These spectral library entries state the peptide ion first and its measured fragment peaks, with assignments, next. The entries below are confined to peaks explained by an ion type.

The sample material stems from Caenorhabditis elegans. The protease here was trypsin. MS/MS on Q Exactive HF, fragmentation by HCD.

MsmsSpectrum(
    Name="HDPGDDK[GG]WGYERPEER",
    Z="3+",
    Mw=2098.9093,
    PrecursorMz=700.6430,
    m_z=[924.418, 253.093, 732.354, 304.161, 789.868, 981.932, 616.615, 915.909, 175.119, 235.082, 875.892, 530.257, 225.098, 694.974, 915.411, 655.292, 899.386, 847.380, 1018.459, 385.135, 973.420, 686.357, 694.640, 898.885, 611.286, 654.958],
    rel=[100, 70, 11, 8, 8, 7, 7, 6, 5, 4, 4, 3, 3, 3, 2, 2, 2, 2, 2, 2, 2, 2, 2, 1, 1, 1],
    ann=["y14++", "b2+", "y10++", "y2+", "y11++", "y15++", "y14+++", "y14-NH3++", "y1+", "b2-H2O+", "y13++", "y4+", "a2+", "parent-NH3+++", "y14-H2O++", "y15+++ 13C", "b14++ 13C", "y12++", "y8-NH3+", "internal DPGD", "y15-NH3++", "y5+", "parent-H2O+++", "b14++", "y9++", "y15+++"]
)
Confidence in the match: very strong

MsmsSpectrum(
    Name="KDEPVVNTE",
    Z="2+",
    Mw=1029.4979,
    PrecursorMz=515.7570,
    m_z=[84.081, 249.108, 72.081, 148.060, 668.361, 569.293, 102.055, 244.129, 345.141, 346.124, 74.061, 84.045, 231.098, 782.406, 373.172, 87.056, 130.050],
    rel=[100, 70, 68, 63, 48, 47, 44, 43, 42, 41, 37, 33, 27, 22, 21, 21, 18],
    ann=["immonium K-NH3", "y2+", "immonium V", "y1+", "b6+", "b5+", "immonium E", "b2+", "y3-H2O+", "y3-NH3+", "immonium T", "immonium E-H2O", "y2-H2O+", "b7+", "b3+", "immonium N", "y1-H2O+"]
)
Confidence in the match: very strong

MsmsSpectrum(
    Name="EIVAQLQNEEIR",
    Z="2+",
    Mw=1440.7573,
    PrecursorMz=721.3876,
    m_z=[1100.570, 215.139, 243.134, 901.474, 788.390, 1029.534, 1199.639, 324.192, 660.331, 342.202, 171.113, 143.118, 175.119, 101.071, 200.103, 299.171, 288.203, 1012.507, 244.093, 506.265, 225.123, 417.245, 395.229, 546.289, 771.364, 1083.544, 413.239, 770.380, 541.299, 102.055],
    rel=[100, 99, 93, 90, 66, 56, 42, 37, 36, 27, 26, 24, 22, 21, 21, 20, 17, 15, 14, 13, 13, 11, 11, 10, 10, 9, 9, 8, 8, 8],
    ann=["y9+", "a2+", "b2+", "y7+", "y6+", "y8+", "y10+", "b3-H2O+", "y5+", "b3+", "internal VA", "internal VA-CO", "y1+", "immonium Q", "internal AQ", "internal VAQ", "y2+", "y8-NH3+", "internal NE", "y8-H2O++", "b2-H2O+", "y3+", "b4-H2O+", "y4+", "y6-NH3+", "y9-NH3+", "b4+", "y6-H2O+", "b5+", "a1+"]
)
Confidence in the match: very strong

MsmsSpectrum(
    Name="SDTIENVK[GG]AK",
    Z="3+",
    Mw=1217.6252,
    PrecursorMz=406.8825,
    m_z=[187.144, 86.097, 460.288, 203.066, 175.071, 87.056, 218.150, 802.442, 129.102, 102.055, 304.114, 215.139, 673.398, 286.104, 147.113, 217.082, 559.356, 399.188, 88.040, 314.183, 785.418, 130.086, 189.087],
    rel=[100, 98, 86, 54, 52, 40, 40, 40, 33, 31, 31, 28, 26, 25, 22, 19, 17, 14, 13, 12, 10, 10, 8],
    ann=["internal TI-CO", "immonium L/I", "y3+", "b2+", "a2+", "immonium N", "y2+", "y6+", "y1-H2O+", "immonium E", "b3+", "internal TI", "y5+", "b3-H2O+", "y1+", "internal DT", "y4+", "b4-H2O+", "immonium D", "internal K[GG]A", "y6-NH3+", "y1-NH3+", "internal DT-CO"]
)
Confidence in the match: very strong

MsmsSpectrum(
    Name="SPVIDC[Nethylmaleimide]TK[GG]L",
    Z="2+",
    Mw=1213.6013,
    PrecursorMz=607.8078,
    m_z=[86.097, 284.160, 185.092, 157.097, 374.240, 132.102, 397.245, 512.271, 800.363, 931.456],
    rel=[100, 50, 48, 39, 21, 14, 14, 9, 9, 8],
    ann=["immonium L/I", "b3+", "b2+", "a2+", "y2+", "y1+", "b4+", "b5+", "y5-H2O+", "y6+"]
)
Confidence in the match: very strong

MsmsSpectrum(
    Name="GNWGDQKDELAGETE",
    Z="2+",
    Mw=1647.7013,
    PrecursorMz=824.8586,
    m_z=[249.108, 159.092, 148.060, 417.161, 231.098, 1214.544, 1143.505, 1400.611, 288.119, 187.071, 1030.422, 244.129, 258.108, 1291.564, 359.156, 172.072, 488.198, 1271.571, 786.360, 270.108, 129.066, 506.210],
    rel=[100, 52, 32, 26, 23, 21, 20, 17, 15, 15, 13, 12, 12, 12, 11, 11, 9, 9, 7, 7, 7, 6],
    ann=["y2+", "immonium W", "y1+", "y4-H2O+", "y2-H2O+", "b11+", "b10+", "b13+", "internal GET", "internal GE", "b9+", "internal KD", "internal AGE", "y12+", "internal AGET", "b2+", "y5-H2O+", "b12+", "b7+", "internal GET-H2O", "internal AG", "y5+"]
)
Confidence in the match: very strong